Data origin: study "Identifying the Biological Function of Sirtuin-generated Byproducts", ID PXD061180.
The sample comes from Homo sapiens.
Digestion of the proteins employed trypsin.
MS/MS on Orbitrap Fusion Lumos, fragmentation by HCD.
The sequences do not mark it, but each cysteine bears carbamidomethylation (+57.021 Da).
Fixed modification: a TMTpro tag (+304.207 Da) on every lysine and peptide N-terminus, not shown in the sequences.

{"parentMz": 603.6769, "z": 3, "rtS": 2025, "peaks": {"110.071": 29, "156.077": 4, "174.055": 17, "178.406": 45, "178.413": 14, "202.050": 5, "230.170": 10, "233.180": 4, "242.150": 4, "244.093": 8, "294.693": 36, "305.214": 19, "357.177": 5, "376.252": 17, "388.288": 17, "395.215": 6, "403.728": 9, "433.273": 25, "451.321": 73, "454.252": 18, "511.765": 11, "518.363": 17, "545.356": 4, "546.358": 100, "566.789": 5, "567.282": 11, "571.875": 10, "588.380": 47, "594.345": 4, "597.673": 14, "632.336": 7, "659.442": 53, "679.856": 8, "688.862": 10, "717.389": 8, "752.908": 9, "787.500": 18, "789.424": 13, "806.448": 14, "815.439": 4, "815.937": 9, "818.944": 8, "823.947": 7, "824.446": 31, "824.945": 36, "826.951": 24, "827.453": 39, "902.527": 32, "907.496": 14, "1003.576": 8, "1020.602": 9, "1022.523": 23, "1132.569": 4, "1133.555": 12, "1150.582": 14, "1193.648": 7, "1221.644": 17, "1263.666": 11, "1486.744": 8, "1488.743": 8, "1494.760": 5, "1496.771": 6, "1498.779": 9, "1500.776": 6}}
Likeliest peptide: AGIIQDTW(diox)HK
Chance of being right: 0.90
Also possible: none
Mods: dioxidation on W8; Molecular formula: C69[13C]14H131N17[15N]4O23; Precursor error: +0.6 ppm; Share of listed intensity explained: 66%; Bond coverage: 9 of 9; Neutral mass: 1808.009 Da; Stretches of unproven order: none
Fragment matches:
y_1 451.32
y_2 588.38
y_2^2+ 294.69
y_3 806.45
y_3^2+ 403.73
y_4 907.50
y_4^2+ 454.25
y_5 1022.52
y_5^2+ 511.77
y_6 1150.58
y_7 1263.67
y_7^2+ 632.34
y_9^2+ 717.39
b_1 376.25
b_2 433.27
b_3 546.36
b_4 659.44
b_5 787.50
b_6 902.53
b_7 1003.58
b_8 1221.64
b_9^2+ 679.86
y_3-NH3 789.42
y_3-NH3^2+ 395.22
y_6-H2O 1132.57
y_6-NH3 1133.56
y_6-H2O^2+ 566.79
y_6-NH3^2+ 567.28
a_3 518.36
a_8 1193.65
prec-H2O^3+ 597.67
internal-IQ 242.15
internal-QD 244.09
internal-IQD 357.18
Imm-H 110.07
intact tag 305.21